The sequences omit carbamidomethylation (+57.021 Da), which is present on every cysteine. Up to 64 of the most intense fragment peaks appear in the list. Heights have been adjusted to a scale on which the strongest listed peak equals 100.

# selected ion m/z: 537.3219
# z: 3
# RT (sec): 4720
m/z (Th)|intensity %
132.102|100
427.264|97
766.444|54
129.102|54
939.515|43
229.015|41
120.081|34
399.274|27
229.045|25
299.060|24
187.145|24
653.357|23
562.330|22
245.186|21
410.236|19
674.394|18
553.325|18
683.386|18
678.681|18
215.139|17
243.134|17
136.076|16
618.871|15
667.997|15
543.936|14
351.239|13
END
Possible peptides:
1. KGQIPEIKQTLEIL [99%]
Chemical formula: C73H128N18O22
Theoretical neutral mass: 1608.9451 Da
Error: -0.7 ppm
Share of listed intensity explained: 62%
Bonds covered: 7 of 13
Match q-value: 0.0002
Protein match: Prefoldin subunit 3 (VBP1, P61758)
Protein positions: 75-88
Species: Homo sapiens
Residues the ladder does not order: K1-I4, P5-E6, K8-T10
Annotation: {"y1": 132.102, "b4": 427.264, "b7": 766.444, "a4": 399.274, "TL-CO internal": 187.145, "b6": 653.357, "b10(2+)": 562.330, "y2": 245.186, "b4-NH3": 410.236, "b12-H2O(2+)": 674.394, "b10-H2O(2+)": 553.325, "b12(2+)": 683.386, "TL internal": 215.139, "EI internal": 243.134, "b11(2+)": 618.871}

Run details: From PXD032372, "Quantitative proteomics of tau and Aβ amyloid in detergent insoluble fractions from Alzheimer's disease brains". This sample is of Homo sapiens origin. For digestion, Lys-N was used. The spectra come from Orbitrap Eclipse, and fragmentation was by HCD.